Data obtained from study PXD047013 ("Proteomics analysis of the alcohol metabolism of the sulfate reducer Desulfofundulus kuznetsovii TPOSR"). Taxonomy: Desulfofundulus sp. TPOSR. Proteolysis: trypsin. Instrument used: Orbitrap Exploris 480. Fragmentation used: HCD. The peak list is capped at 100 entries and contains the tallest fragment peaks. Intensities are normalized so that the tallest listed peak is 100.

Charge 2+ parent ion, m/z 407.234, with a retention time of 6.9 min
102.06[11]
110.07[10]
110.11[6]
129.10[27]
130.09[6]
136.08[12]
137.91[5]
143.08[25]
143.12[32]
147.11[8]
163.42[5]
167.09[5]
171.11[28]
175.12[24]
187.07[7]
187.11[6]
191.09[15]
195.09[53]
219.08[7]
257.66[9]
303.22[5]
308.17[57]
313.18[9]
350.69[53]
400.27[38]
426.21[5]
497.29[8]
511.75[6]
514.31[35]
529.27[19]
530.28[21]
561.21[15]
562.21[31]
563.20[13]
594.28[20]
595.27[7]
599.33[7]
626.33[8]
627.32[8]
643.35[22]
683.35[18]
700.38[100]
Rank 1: LGENPKR (almost certain, 99%)
Matched intensity: 51%
Backbone bonds with an ion: 6 of 6
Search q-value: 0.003
Neutral mass: 812.453 Da
What each peak is:
mz,ion
102.06,Imm-E
143.12,a2
171.11,b2
175.12,y1
187.07,GE internal
257.66,y4++
303.22,y2
313.18,y5-H2O++
350.69,y6++
400.27,y3
497.29,y4-NH3
514.31,y4
626.33,y5-NH3
643.35,y5
683.35,y6-NH3
700.38,y6